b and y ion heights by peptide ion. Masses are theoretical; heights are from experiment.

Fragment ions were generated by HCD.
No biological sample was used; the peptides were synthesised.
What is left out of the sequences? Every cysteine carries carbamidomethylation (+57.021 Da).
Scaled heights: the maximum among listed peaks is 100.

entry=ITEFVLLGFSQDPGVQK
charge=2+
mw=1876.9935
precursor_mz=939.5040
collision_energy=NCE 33
528.314	100 y5
1062.521	44 y10
1175.605	16 y11
590.318	16 b5
858.432	14 y8
491.250	13 b4
1288.690	13 y12
1005.500	11 y9
703.403	9 b6
643.341	9 y6
215.139	9 b2
344.182	8 b3
275.171	6 y2
147.113	6 y1
431.261	4 y4
374.240	3 y3

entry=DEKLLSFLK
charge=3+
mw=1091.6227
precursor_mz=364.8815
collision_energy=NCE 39
147.113	100 y1
260.197	68 y2
486.256	33 b4
494.297	18 y4
407.265	9 y3
373.172	8 b3

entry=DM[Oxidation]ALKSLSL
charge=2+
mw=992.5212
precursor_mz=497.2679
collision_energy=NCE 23
731.466	100 y7
219.134	68 y2
263.070	58 b2
775.402	49 b7
862.434	47 b8
132.102	41 y1
660.429	37 y6
334.107	33 b3
547.345	32 y5
447.191	17 b4
431.721	16 b8++
662.318	7 b6
439.754	5 y8++
388.205	4 b7++
419.250	3 y4
575.286	2 b5
288.147	1 b5++

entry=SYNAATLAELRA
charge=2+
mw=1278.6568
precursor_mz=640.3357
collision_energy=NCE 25
773.452	100 y7
844.489	79 y8
559.320	65 y5
672.404	49 y6
1029.569	45 y10
365.146	43 b3
436.183	43 b4
251.103	37 b2
915.526	35 y9
488.283	27 y4
507.220	18 b5
359.240	18 y3
246.156	13 y2
608.267	8 b6
515.288	6 y10++
595.812	5 b11++
721.352	3 b7
792.389	2 b8
596.820	2 y11++
921.431	1 b9
422.748	1 y8++
1034.515	1 b10

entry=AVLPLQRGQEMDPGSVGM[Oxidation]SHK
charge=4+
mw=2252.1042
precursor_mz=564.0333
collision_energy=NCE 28
657.312	100 y18+++
458.221	65 y9++
171.113	48 b2
695.007	30 y19+++
915.435	21 y9
575.261	19 y5
284.197	14 b3
674.329	10 y6
818.383	9 y8
147.113	7 y1
515.735	6 y10++
624.961	5 y17+++
880.396	5 y16++
1030.462	4 y10
587.267	3 y16+++
985.465	3 y18++
985.477	3 b19++
544.580	3 y15+++
612.332	3 b11++
288.134	2 y5++
371.204	2 y3
381.184	2 y7++
337.668	2 y6++

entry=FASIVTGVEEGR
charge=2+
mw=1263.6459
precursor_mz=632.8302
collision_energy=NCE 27
747.363	100 y7
846.432	82 y8
646.315	51 y6
1046.548	32 y10
306.145	28 b3
219.113	26 b2
959.516	13 y9
490.226	12 y4
419.229	10 b4
589.294	8 y5
232.140	5 y2
361.183	5 y3
518.297	5 b5
1117.585	4 y11
423.719	4 y8++
619.345	2 b6
175.119	1 y1
523.777	1 y10++
676.366	1 b7
374.185	1 y7++
559.296	1 y11++
480.261	1 y9++
775.435	1 b8

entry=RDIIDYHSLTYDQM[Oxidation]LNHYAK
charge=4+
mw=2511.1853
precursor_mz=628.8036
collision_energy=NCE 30
613.330	100 b5
746.857	36 b12++
776.394	31 b6
633.961	24 y15+++
810.886	22 b13++
500.746	22 b8++
457.230	21 b7++
800.377	20 y13++
607.812	20 b10++
632.315	18 y5
147.113	17 y1
745.399	16 y6
700.319	13 y11++
518.272	12 y4
381.213	11 y3
557.288	9 b9++
756.861	8 y12++
218.150	8 y2
892.435	7 y7
510.750	6 y8++
689.344	6 b11++
568.264	6 y9++
649.795	5 y10++
446.721	5 y7++
579.607	5 y14+++
884.404	4 b14++
498.240	3 b12+++
272.135	3 b2

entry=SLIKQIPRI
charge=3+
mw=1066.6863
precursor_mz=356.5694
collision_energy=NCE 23
385.256	100 y3
434.292	45 y7++
626.398	38 y5
570.361	30 b5
377.750	26 y6++
201.123	16 b2
498.340	12 y4
490.834	8 y8++
442.302	7 b4
193.132	7 y3++
754.493	4 y6
314.207	4 b3
288.203	2 y2
285.684	2 b5++
683.445	1 b6
468.803	1 b8++
132.102	1 y1

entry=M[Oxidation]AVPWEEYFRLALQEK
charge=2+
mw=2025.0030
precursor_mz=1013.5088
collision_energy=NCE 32
854.938	100 y13++
1708.869	96 y13
318.148	65 b3
219.080	46 b2
1425.737	13 y11
1296.695	12 y10
904.473	12 y14++
147.113	8 y1
1611.817	8 y12
1167.652	8 y9
517.298	6 y4
276.155	6 y2
404.214	5 y3
806.412	4 y12++
857.520	3 y7

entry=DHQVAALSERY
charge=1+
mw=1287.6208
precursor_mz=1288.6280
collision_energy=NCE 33
1173.601	100 y10
622.294	23 b6
551.257	20 b5
381.152	20 b3
480.220	17 b4
735.378	13 b7
338.182	13 y2
253.093	12 b2
1107.554	5 b10
554.257	4 y4
809.415	4 y7
822.410	4 b8
667.341	2 y5
467.225	2 y3
738.378	2 y6

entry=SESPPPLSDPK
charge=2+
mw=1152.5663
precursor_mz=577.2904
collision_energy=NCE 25
425.737	100 y8++
469.253	68 y9++
244.166	68 y2
217.082	49 b2
850.467	42 y8
753.414	39 y7
937.499	37 y9
304.114	24 b3
377.211	11 y7++
656.361	11 y6
401.167	3 b4
910.415	2 b9
446.225	2 y4
498.219	2 b5
359.193	1 y3
147.113	1 y1
708.356	1 b7
795.388	1 b8
328.684	1 y6++
533.774	1 y10++
595.272	1 b6